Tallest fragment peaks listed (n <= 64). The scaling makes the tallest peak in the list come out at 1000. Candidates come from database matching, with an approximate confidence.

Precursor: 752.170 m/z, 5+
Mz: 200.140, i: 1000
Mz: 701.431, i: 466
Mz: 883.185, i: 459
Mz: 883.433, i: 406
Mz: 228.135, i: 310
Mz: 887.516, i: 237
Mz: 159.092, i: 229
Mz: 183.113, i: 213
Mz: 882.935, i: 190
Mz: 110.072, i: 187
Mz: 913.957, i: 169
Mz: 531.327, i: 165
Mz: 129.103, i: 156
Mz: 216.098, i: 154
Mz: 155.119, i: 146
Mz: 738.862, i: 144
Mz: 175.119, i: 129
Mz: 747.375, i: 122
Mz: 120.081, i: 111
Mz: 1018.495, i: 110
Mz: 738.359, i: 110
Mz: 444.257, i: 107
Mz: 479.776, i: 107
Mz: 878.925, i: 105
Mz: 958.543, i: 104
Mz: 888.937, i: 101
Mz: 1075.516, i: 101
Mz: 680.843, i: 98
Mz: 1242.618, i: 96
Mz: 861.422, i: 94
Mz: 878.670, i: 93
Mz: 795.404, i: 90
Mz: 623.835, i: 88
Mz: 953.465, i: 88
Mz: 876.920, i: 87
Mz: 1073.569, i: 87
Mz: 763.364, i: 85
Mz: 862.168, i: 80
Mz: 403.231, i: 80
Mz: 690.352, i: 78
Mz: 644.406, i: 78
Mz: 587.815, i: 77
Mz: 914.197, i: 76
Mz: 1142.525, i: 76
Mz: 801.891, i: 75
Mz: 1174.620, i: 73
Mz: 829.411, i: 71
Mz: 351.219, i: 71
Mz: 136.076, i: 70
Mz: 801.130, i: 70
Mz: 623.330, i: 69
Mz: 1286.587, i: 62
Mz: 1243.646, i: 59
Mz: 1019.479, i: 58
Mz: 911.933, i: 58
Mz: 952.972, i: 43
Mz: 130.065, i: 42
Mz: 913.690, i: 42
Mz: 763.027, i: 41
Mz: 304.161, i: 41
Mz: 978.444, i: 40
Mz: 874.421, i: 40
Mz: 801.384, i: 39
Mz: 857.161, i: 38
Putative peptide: NLSQ(+0.98)ILSDREEIAHNMQSTLDDATDAWGIKVER - 0.55; NLSQILSDREEIAHN(+0.98)MQSTLDDATDAWGIKVER - 0.15; NLSQILSDREEIAHNMQSTLDDATDAWGIKVER selected as M+1 - 0.15; N(+0.98)LSQILSDREEIAHNMQSTLDDATDAWGIKVER - 0.05
Species: Homo sapiens
Peak identities for the first candidate: {"110.072": "immonium H", "159.092": "immonium W", "175.119": "y1", "200.140": "a2", "216.098": "int. QS", "228.135": "b2", "304.161": "y2", "351.219": "y6++", "403.231": "y3", "444.257": "y7++", "479.776": "y8++", "531.327": "y4", "587.815": "y10++", "623.330": "y11++", "623.835": "y11++ isotope", "644.406": "y5", "680.843": "y12++", "701.431": "y6", "738.359": "y13++", "738.862": "y13++ isotope", "763.027": "y20+++", "763.364": "y20+++ isotope", "795.404": "b14-H2O++", "861.422": "b15++", "887.516": "y7", "888.937": "y16++", "952.972": "y17++", "953.465": "y17++ isotope", "958.543": "y8", "1018.495": "y18++", "1019.479": "b27+++", "1073.569": "y9", "1075.516": "y19++", "1174.620": "y10"}

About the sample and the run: The analysed material came from Homo sapiens. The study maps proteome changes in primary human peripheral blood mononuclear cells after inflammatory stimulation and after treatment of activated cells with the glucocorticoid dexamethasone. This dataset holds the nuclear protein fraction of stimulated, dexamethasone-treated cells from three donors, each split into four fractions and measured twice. The sample: material: peripheral blood mononuclear cells; treatment: inflammatory stimulation plus dexamethasone; extract: nuclear proteins; method: Q Exactive LC-MS/MS. The peptides come from proteins digested with trypsin. Frag. method: HCD.